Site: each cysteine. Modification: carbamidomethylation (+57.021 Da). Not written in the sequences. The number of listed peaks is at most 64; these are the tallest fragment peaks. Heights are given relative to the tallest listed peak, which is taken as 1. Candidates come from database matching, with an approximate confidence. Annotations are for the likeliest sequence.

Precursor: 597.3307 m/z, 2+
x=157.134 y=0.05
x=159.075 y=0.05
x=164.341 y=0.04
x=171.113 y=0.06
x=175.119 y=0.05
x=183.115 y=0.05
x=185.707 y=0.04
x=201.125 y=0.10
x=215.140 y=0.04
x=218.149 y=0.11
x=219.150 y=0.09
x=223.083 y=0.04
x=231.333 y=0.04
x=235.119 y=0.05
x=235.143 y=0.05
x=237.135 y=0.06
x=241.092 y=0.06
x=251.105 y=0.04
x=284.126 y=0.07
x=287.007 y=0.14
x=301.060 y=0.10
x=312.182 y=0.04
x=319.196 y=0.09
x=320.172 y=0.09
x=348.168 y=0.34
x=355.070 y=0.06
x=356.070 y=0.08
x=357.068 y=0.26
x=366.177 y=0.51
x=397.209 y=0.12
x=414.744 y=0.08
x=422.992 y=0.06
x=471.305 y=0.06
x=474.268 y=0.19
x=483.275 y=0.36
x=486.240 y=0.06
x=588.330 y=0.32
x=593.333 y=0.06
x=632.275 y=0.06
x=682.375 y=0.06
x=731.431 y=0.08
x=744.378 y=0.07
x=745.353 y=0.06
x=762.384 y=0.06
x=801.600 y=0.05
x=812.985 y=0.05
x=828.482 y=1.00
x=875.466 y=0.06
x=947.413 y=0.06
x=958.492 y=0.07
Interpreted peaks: 218.149 [y2] | 319.196 [y3] | 731.431 [y7] | 828.482 [y8] | 414.744 [y8^2] | 483.275 [y9^2] | 366.177 [b3] | 762.384 [b7] | 875.466 [b8] | 474.268 [y9-H2O^2] | 348.168 [b3-H2O] | 744.378 [b7-H2O] | 958.492 [b9-H2O] | 201.125 [a2] | 588.330 [precursor-H2O^2] | 215.140 [int(IT)] | 235.119 [int(HP)] | 237.135 [int(VH)] | 284.126 [int(PGE)] | 397.209 [int(PGEL)]
Match: EVHPGELITAK
Assignment confidence: 99%
Other possibilities: none in contention
Theoretical neutral mass: 1192.6452 Da
Precursor mass error: +1.4 ppm
Matched intensity: 65%
Bonds covered: 6 of 10
Protein: 3-isopropylmalate dehydratase large subunit (leuC, O67078)
Residues: 18-28
Neutral mass: 1192.647 Da

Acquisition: Material from Aquifex aeolicus was analysed. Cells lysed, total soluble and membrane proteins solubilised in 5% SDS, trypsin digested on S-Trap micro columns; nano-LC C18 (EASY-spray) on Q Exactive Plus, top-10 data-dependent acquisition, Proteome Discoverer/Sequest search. Experimental condition: strain: VF5; material: cells; medium: SME mineral medium with H2/CO2 and thiosulfate; time: late exponential phase; extract: soluble fraction. Protein digestion was performed with trypsin. Fragmentation: HCD.